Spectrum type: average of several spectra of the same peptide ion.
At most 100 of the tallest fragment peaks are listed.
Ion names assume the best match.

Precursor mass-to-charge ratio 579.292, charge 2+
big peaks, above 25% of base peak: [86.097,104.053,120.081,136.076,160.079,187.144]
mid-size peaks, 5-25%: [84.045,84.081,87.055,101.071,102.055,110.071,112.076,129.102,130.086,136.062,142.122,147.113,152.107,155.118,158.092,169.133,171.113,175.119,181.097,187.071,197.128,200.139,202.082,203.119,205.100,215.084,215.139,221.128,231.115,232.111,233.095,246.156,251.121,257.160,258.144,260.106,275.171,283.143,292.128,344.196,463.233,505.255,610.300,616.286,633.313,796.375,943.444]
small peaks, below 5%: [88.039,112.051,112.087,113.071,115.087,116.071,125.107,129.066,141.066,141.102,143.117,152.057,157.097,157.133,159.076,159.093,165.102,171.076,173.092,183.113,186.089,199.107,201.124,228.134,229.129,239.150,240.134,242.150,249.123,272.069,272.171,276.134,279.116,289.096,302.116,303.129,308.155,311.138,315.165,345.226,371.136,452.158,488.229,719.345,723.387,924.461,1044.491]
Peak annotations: 175.119 (y1) | 246.156 (y2) | 345.226 (y3) | 505.255 (y4) | 633.313 (y5) | 796.375 (y6) | 943.444 (y7) | 1044.491 (y8) | 215.139 (b2) | 158.092 (y1-NH3) | 229.129 (y2-NH3) | 488.229 (y4-NH3) | 616.286 (y5-NH3) | 197.128 (b2-H2O) | 344.196 (b3-H2O) | 187.144 (a2) | 143.117 (VA-CO internal) | 171.113 (VA internal) | 221.128 (TF-CO internal) | 231.115 (TF-H2O internal) | 232.111 (C[+57.0215]V-CO internal) | 249.123 (TF internal) | 260.106 (C[+57.0215]V internal) | 283.143 (FY-CO internal) | 289.096 (QC[+57.0215] internal) | 292.128 (YQ internal) | 311.138 (FY internal) | 452.158 (YQC[+57.0215] internal) | 84.045 (imm(Q-NH3)) | 86.097 (imm(L/I)) | 101.071 (imm(Q)) | 112.087 (imm(R-NH3)) | 120.081 (imm(F)) | 136.076 (imm(Y))
Peptide call: LTFYQC[+57.0215]VAR
Probability: 99%
Close rivals: nothing close
Modifications: carbamidomethylation on C6; Elemental formula: C52H80N14O14S; Intensity explained: 52%; Bonds covered: 8 of 8

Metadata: Sample: Escherichia coli. Method used for fragmentation: HCD.